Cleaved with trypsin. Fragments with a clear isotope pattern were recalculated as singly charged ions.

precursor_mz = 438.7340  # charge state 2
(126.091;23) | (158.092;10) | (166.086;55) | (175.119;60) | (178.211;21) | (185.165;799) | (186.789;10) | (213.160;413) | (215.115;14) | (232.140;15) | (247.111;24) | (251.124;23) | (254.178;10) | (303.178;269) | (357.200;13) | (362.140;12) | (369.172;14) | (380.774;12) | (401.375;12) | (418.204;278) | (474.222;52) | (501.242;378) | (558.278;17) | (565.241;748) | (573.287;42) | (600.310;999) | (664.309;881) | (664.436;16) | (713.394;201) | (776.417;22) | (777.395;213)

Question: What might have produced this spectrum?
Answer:
1) VLVM[+15.9949]DAGR	0.99

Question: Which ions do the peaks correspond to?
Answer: 158.092 is y1-NH3 | 175.119 is y1 | 185.165 is a2 | 213.160 is b2 | 215.115 is y2-NH3 | 232.140 is y2 | 247.111 is int. VM[+15.9949] | 303.178 is y3 | 362.140 is int. VM[+15.9949]D | 418.204 is y4 | 501.242 is y5-CH4SO | 565.241 is y5 | 600.310 is y6-CH4SO | 664.309 is y6 | 713.394 is y7-CH4SO | 777.395 is y7

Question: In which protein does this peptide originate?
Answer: Probable multidrug resistance-associated protein lethal(2)03659 isoform X1 (LOC118263137, A0A9R0EFW1, Spodoptera frugiperda), residues 1376 to 1383 (shared; other genes: 2).

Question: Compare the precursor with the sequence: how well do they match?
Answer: Taking 438.7340 as the calculated m/z, the error equals 0.0 ppm.

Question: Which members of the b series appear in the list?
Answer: b2.

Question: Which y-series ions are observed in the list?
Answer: y1, y2, y3, y4, y5, y6 and y7.